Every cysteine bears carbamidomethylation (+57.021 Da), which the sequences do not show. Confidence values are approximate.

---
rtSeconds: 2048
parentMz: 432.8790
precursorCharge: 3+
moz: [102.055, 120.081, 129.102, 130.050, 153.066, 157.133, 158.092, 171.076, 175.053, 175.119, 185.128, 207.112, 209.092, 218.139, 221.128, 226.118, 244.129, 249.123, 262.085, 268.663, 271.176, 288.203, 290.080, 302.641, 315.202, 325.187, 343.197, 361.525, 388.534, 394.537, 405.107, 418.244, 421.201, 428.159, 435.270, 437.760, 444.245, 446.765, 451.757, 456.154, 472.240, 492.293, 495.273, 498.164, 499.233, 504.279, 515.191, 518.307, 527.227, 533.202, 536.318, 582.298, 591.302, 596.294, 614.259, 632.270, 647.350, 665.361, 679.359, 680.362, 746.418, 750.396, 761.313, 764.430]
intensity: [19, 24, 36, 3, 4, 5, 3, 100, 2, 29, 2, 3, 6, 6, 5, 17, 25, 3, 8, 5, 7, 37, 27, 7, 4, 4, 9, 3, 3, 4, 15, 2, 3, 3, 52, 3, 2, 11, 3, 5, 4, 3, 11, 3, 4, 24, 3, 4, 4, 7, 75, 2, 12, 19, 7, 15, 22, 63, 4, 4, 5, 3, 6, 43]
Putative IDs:
* [+43.0058]-DMDKVETFLR - 99%
Modified residues: carbamylation on the N-terminus; Precursor error: -2.2 ppm; Bonds covered: 8 of 9; Observed mass: 1295.615 Da
Peak assignments:
imm. E	102.055
imm. F	120.081
y1-NH3	158.092
y1	175.119
y3 2+	218.139
internal-TF-CO	221.128
internal-DK	244.129
internal-TF	249.123
a2	262.085
y4 2+	268.663
y2-NH3	271.176
y2	288.203
b2	290.080
internal-DKV	343.197
b3	405.107
y3-NH3	418.244
y3	435.270
y7-H2O 2+	437.760
y7 2+	446.765
internal-DKVE	472.240
y8-H2O 2+	495.273
y8 2+	504.279
b4-H2O	515.191
y4-H2O	518.307
b4	533.202
y4	536.318
b5-H2O	614.259
b5	632.270
y5-H2O	647.350
y5	665.361
y6-H2O	746.418
b6	761.313
y6	764.430

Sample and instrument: Organism(s): Homo sapiens. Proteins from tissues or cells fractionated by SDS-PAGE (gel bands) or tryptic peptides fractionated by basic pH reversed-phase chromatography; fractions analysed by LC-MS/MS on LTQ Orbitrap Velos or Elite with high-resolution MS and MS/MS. The sample: clinical group: histologically normal; time: fetal; material: placenta; extract: SDS-PAGE gel protein fractionation; method: gel fractionation, LTQ Orbitrap Velos; fraction: 21. Peptides were produced with trypsin as the protease. Fragmentation technique: HCD.